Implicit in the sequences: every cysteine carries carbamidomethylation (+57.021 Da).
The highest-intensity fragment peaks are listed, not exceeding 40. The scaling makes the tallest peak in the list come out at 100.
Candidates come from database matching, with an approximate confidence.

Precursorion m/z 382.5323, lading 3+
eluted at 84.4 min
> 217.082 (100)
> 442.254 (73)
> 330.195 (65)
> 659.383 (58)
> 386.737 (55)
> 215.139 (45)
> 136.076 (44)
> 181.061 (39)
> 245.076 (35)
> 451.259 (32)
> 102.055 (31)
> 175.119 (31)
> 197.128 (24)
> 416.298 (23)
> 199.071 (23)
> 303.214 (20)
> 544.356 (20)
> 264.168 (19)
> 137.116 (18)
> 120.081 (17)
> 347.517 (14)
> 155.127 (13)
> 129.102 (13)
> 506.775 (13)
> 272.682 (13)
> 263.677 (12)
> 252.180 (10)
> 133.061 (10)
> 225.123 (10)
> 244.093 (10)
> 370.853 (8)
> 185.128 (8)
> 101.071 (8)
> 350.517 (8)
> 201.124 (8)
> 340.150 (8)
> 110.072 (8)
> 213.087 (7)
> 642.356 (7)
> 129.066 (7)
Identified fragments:
Imm-Q: 101.071
Imm-E: 102.055
y1: 175.119
a2: 217.082
int. DQ: 244.093
b2: 245.076
y4-NH3^2: 264.168
y4^2: 272.682
y2: 303.214
y5^2: 330.195
y6^2: 386.737
y3: 416.298
y7-H2O^2: 442.254
y7^2: 451.259
y8-H2O^2: 506.775
y4: 544.356
y5-NH3: 642.356
y5: 659.383
Likeliest peptide: DEELDQLKR (50%); DEEIDQLKR (50%)
The I/L forms fit the peaks equally well.

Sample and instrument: Sample source (organism): Homo sapiens. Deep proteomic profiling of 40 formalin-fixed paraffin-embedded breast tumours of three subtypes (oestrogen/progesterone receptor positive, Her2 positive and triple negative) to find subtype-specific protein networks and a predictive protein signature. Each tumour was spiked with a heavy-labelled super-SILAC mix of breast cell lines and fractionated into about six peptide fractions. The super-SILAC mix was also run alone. Experimental condition: material: breast tumour tissue (FFPE) spiked with super-SILAC mix. The proteins had been digested by trypsin. Fragmentation technique: HCD.